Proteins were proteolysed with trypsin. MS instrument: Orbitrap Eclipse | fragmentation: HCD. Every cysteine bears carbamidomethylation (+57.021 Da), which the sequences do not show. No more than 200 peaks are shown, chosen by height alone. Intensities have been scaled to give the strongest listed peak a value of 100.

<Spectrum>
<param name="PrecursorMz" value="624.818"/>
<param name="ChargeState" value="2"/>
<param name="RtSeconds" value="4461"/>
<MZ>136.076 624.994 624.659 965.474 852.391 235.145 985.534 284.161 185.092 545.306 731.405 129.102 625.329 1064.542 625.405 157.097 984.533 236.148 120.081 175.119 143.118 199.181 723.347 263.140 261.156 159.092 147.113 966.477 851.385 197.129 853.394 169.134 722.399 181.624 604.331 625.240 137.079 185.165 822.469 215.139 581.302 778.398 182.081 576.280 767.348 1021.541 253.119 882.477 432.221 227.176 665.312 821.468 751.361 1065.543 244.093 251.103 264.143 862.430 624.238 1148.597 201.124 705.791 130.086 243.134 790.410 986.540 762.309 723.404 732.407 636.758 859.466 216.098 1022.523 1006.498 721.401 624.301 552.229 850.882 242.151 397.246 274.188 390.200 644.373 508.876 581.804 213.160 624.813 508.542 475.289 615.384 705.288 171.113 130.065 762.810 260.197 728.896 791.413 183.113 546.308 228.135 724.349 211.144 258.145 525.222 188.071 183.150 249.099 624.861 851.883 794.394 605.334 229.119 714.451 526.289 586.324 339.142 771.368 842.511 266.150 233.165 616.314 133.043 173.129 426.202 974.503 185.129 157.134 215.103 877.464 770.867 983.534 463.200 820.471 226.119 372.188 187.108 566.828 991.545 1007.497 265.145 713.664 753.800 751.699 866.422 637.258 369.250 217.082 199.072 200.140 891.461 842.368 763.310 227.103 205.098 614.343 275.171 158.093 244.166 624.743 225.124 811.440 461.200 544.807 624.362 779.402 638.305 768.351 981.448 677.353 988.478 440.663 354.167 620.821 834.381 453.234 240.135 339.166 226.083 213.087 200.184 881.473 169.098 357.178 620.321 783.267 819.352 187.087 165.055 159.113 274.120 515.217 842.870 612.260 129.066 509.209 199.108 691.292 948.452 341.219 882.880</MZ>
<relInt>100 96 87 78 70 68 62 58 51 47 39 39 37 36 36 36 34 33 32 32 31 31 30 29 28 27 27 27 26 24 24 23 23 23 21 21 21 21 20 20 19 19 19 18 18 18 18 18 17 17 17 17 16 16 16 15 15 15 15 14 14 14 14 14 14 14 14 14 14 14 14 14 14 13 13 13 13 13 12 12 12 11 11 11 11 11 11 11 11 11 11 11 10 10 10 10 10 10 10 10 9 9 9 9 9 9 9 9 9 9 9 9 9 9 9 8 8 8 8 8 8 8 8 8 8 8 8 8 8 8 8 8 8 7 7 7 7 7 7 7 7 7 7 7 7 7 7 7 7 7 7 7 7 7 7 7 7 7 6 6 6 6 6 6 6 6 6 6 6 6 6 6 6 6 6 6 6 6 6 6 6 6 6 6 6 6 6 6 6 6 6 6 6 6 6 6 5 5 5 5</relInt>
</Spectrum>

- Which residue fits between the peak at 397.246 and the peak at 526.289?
  The peaks are 129.043 apart, matching glutamate (E) with residue mass 129.043.

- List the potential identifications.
  SPVIEFWENK, probability 0.99

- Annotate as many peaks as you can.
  {"120.081": "imm F", "129.102": "y1-H2O", "130.086": "y1-NH3", "147.113": "y1", "157.097": "a2", "159.092": "imm W", "185.092": "b2", "261.156": "y2", "266.150": "b3-H2O", "284.161": "b3", "369.250": "a4", "372.188": "y3-H2O", "390.200": "y3", "397.246": "b4", "463.200": "int(EFW)", "526.289": "b5", "576.280": "y4", "581.302": "y9²⁺", "581.804": "y9²⁺ M+1", "586.324": "int(PVIEF)", "723.347": "y5", "724.349": "y5 M+1", "834.381": "y6-H2O", "852.391": "y6", "853.394": "y6 M+1", "948.452": "y7-NH3", "965.474": "y7", "966.477": "y7 M+1", "988.478": "b8", "1064.542": "y8", "1065.543": "y8 M+1"}

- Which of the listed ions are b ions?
  b2, b3, b4, b5 and b8.

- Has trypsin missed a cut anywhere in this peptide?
  None present.